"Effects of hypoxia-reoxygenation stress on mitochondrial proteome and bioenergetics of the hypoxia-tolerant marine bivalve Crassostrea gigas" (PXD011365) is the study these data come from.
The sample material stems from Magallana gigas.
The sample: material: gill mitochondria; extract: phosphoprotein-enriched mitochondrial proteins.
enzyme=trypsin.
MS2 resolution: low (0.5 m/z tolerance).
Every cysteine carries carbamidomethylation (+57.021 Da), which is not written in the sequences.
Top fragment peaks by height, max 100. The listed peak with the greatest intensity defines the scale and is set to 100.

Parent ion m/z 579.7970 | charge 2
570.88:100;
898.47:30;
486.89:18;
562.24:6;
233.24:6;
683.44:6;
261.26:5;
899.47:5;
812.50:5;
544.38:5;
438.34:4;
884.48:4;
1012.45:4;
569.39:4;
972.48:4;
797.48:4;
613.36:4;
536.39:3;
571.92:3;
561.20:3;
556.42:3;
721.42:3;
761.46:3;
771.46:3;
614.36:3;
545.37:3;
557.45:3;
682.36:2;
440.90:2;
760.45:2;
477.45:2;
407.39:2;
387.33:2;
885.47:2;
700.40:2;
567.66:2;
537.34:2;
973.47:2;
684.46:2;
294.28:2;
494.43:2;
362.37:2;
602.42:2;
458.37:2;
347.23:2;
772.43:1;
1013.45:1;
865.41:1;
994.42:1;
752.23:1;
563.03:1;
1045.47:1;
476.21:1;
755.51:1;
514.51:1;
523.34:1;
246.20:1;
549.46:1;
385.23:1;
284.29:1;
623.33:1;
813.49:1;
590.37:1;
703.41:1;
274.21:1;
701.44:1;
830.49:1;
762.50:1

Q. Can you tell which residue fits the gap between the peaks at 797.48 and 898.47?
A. The distance between the peaks is 100.99, which fits the residue mass of threonine (T), 101.05.

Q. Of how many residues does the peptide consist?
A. 9 amino acid residues.

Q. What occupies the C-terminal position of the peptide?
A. It is lysine (K).

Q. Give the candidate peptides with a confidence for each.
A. {"LFTDLMYQK": 0.99}

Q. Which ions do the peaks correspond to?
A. 438.34 y3 +YQK, 569.39 y4 +M, 682.36 y5 +L, 797.48 y6 +D, 898.47 y7 +T, 261.26 b2 +LF, 477.45 b4 +TD, 721.42 b6 +LM, 884.48 b7 +Y, 1012.45 b8 +Q, 233.24 a2, 570.88 precursor-H2O++, 885.47 b7 isotope, 899.47 y7 isotope, 1013.45 b8 isotope

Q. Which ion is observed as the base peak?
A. Peak at m/z 570.88, assigned precursor-H2O++: the whole peptide after loss of water.